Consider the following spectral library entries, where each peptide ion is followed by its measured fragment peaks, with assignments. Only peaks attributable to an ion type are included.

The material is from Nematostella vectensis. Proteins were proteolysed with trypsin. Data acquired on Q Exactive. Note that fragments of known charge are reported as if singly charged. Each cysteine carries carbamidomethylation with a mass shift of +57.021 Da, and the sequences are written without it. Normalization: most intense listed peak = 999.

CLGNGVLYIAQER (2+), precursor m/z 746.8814
133.04:147 a1
136.08:59 imm(Y)
172.07:31 int. GN
175.12:169 y1
246.13:999 a2
274.12:280 b2
277.15:30 int. LY
304.16:54 y2
331.14:181 b3
432.22:80 y3
445.19:63 b4
485.18:161 b5-NH3
502.21:41 b5
503.26:347 y4
584.25:91 b6-NH3
616.34:262 y5
779.40:533 y6
892.49:859 y7
991.55:157 y8
1048.57:325 y9
1162.62:134 y10
1202.61:140 y11-NH3
1219.64:669 y11
Conf.: very high

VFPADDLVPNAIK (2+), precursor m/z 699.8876
120.08:759 imm(F)
129.10:341 y1-H2O
130.09:74 y1-NH3
147.11:158 y1
219.15:321 a2
247.14:126 b2
283.14:181 int. PNA
399.15:145 int. PADD
512.24:138 int. PADDL
542.33:569 y5
611.31:112 int. PADDLV
641.40:163 y6
869.51:99 y8
984.53:284 y9
1055.57:184 y10
1152.63:999 y11
Conf.: very high

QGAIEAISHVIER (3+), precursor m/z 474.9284
101.07:170 a1
102.06:364 imm(E)
110.07:999 imm(H)
158.09:173 a2
175.12:851 y1
370.71:494 y6++
417.24:411 y3
481.24:161 b5-H2O
516.32:670 y4
552.28:339 b6-H2O
653.37:843 y5
740.40:880 y6
853.49:303 y7
924.52:795 y8
1035.56:789 y9-H2O
1053.57:724 y9
1166.65:182 y10
Conf.: very high